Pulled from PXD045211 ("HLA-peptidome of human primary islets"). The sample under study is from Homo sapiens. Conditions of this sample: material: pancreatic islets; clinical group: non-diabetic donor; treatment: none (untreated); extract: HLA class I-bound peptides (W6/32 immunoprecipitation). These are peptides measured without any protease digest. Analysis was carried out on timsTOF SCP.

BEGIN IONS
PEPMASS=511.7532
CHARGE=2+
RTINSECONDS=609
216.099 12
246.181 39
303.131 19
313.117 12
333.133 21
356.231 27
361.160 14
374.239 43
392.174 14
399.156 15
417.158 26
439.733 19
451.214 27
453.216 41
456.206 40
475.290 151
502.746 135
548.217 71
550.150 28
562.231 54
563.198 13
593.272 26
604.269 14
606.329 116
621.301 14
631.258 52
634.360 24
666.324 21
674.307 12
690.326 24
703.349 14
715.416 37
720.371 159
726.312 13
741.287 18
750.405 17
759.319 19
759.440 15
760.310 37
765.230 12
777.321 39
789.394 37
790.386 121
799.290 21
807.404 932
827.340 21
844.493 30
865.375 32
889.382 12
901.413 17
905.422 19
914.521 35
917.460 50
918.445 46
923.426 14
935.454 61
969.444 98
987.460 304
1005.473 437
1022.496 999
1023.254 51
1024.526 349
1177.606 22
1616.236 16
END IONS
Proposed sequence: SQSNMTQKV
Confidence: confident, 99%
Next best: none found
Modifications: none
Share of listed intensity explained: 63%
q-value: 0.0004
Protein match: CCR4-NOT transcription complex subunit 1 (CNOT1, A5YKK6)
Protein positions: 1107-1115
Observed mass: 1021.492 Da
Order not fixed by the main ion series: none
Annotation:
  216.10 b2
  246.18 y2
  303.13 b3
  356.23 y3-H2O
  361.16 int. MTQ
  374.24 y3
  399.16 b4-H2O
  453.22 b8++
  475.29 y4
  502.75 precursor-H2O++
  548.22 b5
  606.33 y5
  631.26 b6-H2O
  703.35 y6-NH3
  720.37 y6
  759.32 b7-H2O
  760.31 b7-NH3
  777.32 b7
  789.39 y7-H2O
  790.39 y7-NH3
  807.40 y7
  905.42 b8
  917.46 y8-H2O
  918.45 y8-NH3
  935.45 y8
  1022.50 precursor